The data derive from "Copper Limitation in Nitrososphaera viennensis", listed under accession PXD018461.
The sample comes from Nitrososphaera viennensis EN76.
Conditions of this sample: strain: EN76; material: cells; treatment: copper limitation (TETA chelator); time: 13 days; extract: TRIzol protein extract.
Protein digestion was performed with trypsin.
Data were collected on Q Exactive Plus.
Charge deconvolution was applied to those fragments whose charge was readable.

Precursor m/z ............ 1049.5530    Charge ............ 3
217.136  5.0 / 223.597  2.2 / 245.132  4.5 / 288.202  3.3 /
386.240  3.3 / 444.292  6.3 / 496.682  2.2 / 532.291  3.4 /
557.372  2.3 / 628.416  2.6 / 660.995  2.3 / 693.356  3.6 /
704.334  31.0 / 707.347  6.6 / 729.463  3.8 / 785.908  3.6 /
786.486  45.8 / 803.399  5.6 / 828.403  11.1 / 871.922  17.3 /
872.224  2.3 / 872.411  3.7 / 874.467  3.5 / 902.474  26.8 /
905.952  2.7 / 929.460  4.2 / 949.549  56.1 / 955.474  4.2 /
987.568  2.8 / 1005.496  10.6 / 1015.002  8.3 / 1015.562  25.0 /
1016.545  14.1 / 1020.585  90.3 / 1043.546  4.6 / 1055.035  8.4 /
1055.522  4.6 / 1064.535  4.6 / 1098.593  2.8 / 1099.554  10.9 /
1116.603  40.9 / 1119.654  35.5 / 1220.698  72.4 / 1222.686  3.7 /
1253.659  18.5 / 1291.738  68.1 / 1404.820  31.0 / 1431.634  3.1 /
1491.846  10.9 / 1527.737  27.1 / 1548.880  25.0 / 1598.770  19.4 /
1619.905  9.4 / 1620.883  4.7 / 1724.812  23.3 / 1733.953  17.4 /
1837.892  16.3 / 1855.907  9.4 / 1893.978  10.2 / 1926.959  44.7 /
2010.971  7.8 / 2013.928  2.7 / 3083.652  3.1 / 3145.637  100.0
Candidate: LFRDGDVVLTHC(cam)NAGSLATVAYGTALGVIR - firm
PTMs: carbamidomethylation on C12; Molecular formula: C138H224N40O42S; Explained intensity: 82%; Cleavages seen: 23 of 29; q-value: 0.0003; Protein: Putative methylthioribose-1-phosphate isomerase (mtnA, A0A060HVE8); Residues: 153-182; Order not fixed by the main ion series: L1-D4, G5-D6, G27-V28, I29-R30
Fragment matches:
217.136  5.0 (?) / 223.597  2.2 (?) / 245.132  4.5 (?) / 288.202  3.3 (y2) /
386.240  3.3 (?) / 444.292  6.3 (y4) / 496.682  2.2 (?) / 532.291  3.4 (b4) /
557.372  2.3 (y5) / 628.416  2.6 (y6) / 660.995  2.3 (?) / 693.356  3.6 (?) /
704.334  31.0 (b6) / 707.347  6.6 (b12 2+) / 729.463  3.8 (y7) / 785.908  3.6 (?) /
786.486  45.8 (y8) / 803.399  5.6 (b7) / 828.403  11.1 (b15 2+) / 871.922  17.3 (b16 2+) /
872.224  2.3 (?) / 872.411  3.7 (?) / 874.467  3.5 (?) / 902.474  26.8 (b8) /
905.952  2.7 (?) / 929.460  4.2 (?) / 949.549  56.1 (y9) / 955.474  4.2 (b18-NH3 2+) /
987.568  2.8 (a9) / 1005.496  10.6 (b19-H2O 2+) / 1015.002  8.3 (?) / 1015.562  25.0 (b9) /
1016.545  14.1 (?) / 1020.585  90.3 (y10) / 1043.546  4.6 (parent-H2O 3+) / 1055.035  8.4 (b20-H2O 2+) /
1055.522  4.6 (b20-NH3 2+) / 1064.535  4.6 (?) / 1098.593  2.8 (b10-H2O) / 1099.554  10.9 (b21 2+) /
1116.603  40.9 (b10) / 1119.654  35.5 (y11) / 1220.698  72.4 (y12) / 1222.686  3.7 (?) /
1253.659  18.5 (b11) / 1291.738  68.1 (y13) / 1404.820  31.0 (y14) / 1431.634  3.1 (?) /
1491.846  10.9 (y15) / 1527.737  27.1 (b13) / 1548.880  25.0 (y16) / 1598.770  19.4 (b14) /
1619.905  9.4 (y17) / 1620.883  4.7 (?) / 1724.812  23.3 (b16-H2O) / 1733.953  17.4 (y18) /
1837.892  16.3 (b17-H2O) / 1855.907  9.4 (b17) / 1893.978  10.2 (y19) / 1926.959  44.7 (b18) /
2010.971  7.8 (b19-NH3) / 2013.928  2.7 (?) / 3083.652  3.1 (?) / 3145.637  100.0 (?)